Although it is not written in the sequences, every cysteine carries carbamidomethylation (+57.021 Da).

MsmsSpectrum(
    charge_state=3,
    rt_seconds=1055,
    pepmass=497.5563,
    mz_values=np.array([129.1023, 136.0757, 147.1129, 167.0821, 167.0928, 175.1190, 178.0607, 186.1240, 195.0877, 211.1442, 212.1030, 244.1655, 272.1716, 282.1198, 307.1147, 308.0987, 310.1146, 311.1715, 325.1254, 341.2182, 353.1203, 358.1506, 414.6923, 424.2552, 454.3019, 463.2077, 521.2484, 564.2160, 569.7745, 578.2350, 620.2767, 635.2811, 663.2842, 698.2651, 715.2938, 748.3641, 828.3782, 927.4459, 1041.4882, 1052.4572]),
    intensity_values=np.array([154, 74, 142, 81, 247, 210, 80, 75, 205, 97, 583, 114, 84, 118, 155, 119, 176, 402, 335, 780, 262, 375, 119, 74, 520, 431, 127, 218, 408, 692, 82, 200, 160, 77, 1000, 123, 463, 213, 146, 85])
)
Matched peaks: 167.0928 internal GH-CO; 175.1190 y1; 195.0877 internal GH; 212.1030 internal PN; 311.1715 internal PNV; 325.1254 a3; 353.1203 b3; 358.1506 y5++; 414.6923 y6++; 424.2552 internal PNVL; 463.2077 y3; 521.2484 y8++; 564.2160 b5; 569.7745 y9++; 578.2350 y4; 663.2842 b6; 698.2651 y5-NH3; 715.2938 y5; 828.3782 y6; 927.4459 y7; 1041.4882 y8
Putative IDs:
* [+43.0058]-DGHPNVLHDCQR (prob. 0.99)
Modified residues: carbamylation on the N-terminus
Mass error: -0.7 ppm
Intensity explained: 67%
Bonds covered: 8 of 11
Source protein: Huntingtin-interacting protein 1-related protein (HIP1R, O75146)
Location: 96-107
Species: Homo sapiens

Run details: The sample analysed here came from Homo sapiens. Sample conditions: clinical group: histologically normal; time: adult; material: CD4+ T cells; extract: basic reversed-phase peptide fractionation; method: basic reversed-phase fractionation, LTQ Orbitrap Elite; fraction: 11. enzyme=trypsin. Which fragmentation method? HCD.